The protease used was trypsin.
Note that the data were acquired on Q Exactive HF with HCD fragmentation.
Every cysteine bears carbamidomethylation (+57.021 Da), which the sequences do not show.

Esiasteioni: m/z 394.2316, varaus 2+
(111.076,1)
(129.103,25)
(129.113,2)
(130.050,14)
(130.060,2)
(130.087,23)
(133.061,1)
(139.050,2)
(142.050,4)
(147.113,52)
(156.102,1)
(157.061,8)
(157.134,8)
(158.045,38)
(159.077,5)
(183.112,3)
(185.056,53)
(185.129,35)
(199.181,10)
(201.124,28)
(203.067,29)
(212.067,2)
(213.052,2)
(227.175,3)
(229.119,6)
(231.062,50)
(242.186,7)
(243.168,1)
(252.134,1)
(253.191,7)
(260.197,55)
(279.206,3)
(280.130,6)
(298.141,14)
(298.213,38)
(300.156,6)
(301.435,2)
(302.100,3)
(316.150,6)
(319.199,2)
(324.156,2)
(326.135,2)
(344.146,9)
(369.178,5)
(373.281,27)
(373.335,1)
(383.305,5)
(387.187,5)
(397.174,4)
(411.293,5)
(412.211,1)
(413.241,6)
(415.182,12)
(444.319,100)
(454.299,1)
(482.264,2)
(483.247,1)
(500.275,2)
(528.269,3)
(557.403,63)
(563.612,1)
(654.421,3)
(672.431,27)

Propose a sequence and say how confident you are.
* DDLALLK, probability 99%

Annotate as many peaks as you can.
y1-H2O (129.103); y1-NH3 (130.087); y1 (147.113); LA-CO internal (157.134); LA internal (185.129); LL-CO internal (199.181); DL-CO internal (201.124); a2 (203.067); b2-H2O (213.052); LL internal (227.175); DL internal (229.119); b2 (231.062); y2-H2O (242.186); y2-NH3 (243.168); y2 (260.197); y5^2 (279.206); LAL internal (298.213); DLA internal (300.156); a3 (316.150); b3-H2O (326.135); b3 (344.146); y3 (373.281); a4 (387.187); b4-H2O (397.174); DLAL internal (413.241); b4 (415.182); y4 (444.319); a5 (500.275); b5 (528.269); y5 (557.403); y6-H2O (654.421); y6 (672.431)

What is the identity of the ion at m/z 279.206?
At m/z 279.206: y5^2, corresponding to the last 5 residues (LALLK), charge 2+.

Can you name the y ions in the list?
y1, y2, y3, y4, y5 and y6.